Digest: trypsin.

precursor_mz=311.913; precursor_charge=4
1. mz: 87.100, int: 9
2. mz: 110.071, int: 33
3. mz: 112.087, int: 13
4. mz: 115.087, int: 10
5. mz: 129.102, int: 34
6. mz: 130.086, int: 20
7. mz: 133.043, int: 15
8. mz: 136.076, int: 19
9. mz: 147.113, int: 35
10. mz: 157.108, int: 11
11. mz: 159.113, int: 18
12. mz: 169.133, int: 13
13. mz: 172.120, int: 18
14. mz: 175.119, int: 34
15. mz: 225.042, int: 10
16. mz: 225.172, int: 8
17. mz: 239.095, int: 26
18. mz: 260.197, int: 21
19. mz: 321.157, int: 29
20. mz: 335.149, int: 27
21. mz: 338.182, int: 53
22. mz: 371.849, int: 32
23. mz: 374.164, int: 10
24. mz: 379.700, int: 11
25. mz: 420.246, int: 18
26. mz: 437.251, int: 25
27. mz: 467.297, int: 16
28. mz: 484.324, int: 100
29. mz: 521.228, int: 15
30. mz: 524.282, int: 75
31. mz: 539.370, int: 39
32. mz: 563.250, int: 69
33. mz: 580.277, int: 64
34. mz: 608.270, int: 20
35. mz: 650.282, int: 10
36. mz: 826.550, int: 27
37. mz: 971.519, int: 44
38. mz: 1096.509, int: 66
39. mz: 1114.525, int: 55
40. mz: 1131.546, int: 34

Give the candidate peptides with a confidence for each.
IC(+57.02)GRPHSVYR (0.99)

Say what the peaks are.
175.119 y_1 +R
338.182 y_2 +Y
437.251 y_3 +V
524.282 y_4 +S
379.700 y_6²⁺ +PH
971.519 y_8 +GR
1131.546 y_9 +C(+57.02)
157.108 y_1-H2O
321.157 y_2-NH3
1114.525 y_9-NH3
110.071 imm. H
112.087 imm. R-NH3
133.043 imm. C(cam)
136.076 imm. Y

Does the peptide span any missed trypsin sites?
There are none.

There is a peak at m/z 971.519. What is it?
m/z 971.519 is identified as y_8, representing the last 8 residues (GRPHSVYR), charge 1+.

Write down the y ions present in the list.
y1, y2, y3, y4, y6, y8 and y9.

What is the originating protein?
Small ribosomal subunit protein uS14 (rpsZ, P56021, Helicobacter pylori), residues 26 to 35.